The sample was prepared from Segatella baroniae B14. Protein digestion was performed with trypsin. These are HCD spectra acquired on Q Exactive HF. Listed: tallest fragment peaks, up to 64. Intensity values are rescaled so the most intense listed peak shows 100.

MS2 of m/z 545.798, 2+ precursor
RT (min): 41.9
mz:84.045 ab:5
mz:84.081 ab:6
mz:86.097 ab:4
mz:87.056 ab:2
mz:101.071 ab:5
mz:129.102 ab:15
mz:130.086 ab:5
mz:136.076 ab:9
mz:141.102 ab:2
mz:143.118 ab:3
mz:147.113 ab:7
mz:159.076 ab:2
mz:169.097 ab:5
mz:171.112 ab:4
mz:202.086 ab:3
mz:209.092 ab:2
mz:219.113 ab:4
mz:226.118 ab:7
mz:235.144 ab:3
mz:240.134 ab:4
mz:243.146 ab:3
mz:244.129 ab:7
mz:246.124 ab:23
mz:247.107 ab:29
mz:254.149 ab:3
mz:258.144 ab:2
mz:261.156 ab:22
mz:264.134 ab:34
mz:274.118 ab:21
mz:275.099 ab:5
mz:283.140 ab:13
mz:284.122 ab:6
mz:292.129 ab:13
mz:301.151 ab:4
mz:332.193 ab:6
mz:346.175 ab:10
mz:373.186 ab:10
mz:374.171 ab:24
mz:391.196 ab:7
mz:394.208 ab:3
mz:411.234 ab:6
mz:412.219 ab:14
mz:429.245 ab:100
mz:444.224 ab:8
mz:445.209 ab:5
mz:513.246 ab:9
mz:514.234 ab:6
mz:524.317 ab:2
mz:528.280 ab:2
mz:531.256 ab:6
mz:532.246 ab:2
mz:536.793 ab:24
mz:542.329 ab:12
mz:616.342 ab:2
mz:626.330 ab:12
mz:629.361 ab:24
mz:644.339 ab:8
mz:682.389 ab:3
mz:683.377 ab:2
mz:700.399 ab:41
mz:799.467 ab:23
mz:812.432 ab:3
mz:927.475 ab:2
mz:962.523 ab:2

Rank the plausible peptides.
QYVASLPANK
Estimated confidence: confident, 99%
Alternative assignments: none found

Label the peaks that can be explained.
* 84.045 = immonium Q-NH3
* 84.081 = immonium K-NH3
* 86.097 = immonium L/I
* 87.056 = immonium N
* 101.071 = a1
* 129.102 = y1-H2O
* 130.086 = y1-NH3
* 136.076 = immonium Y
* 141.102 = internal PA-CO
* 143.118 = internal VA-CO
* 147.113 = y1
* 159.076 = internal AS
* 169.097 = internal PA
* 171.112 = internal VA
* 240.134 = internal VAS-H2O
* 243.146 = y2-H2O
* 244.129 = y2-NH3
* 258.144 = internal VAS
* 261.156 = y2
* 264.134 = a2
* 274.118 = b2-H2O
* 283.140 = internal PAN
* 292.129 = b2
* 332.193 = y3
* 373.186 = b3-H2O
* 374.171 = b3-NH3
* 391.196 = b3
* 411.234 = y4-H2O
* 412.219 = y4-NH3
* 429.245 = y4
* 444.224 = b4-H2O
* 445.209 = b4-NH3
* 531.256 = b5-H2O
* 536.793 = precursor-H2O(2+)
* 542.329 = y5
* 629.361 = y6
* 644.339 = b6-H2O
* 682.389 = y7-H2O
* 683.377 = y7-NH3
* 700.399 = y7
* 799.467 = y8
* 812.432 = b8-H2O
* 962.523 = y9

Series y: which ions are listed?
y1, y2, y3, y4, y5, y6, y7, y8 and y9.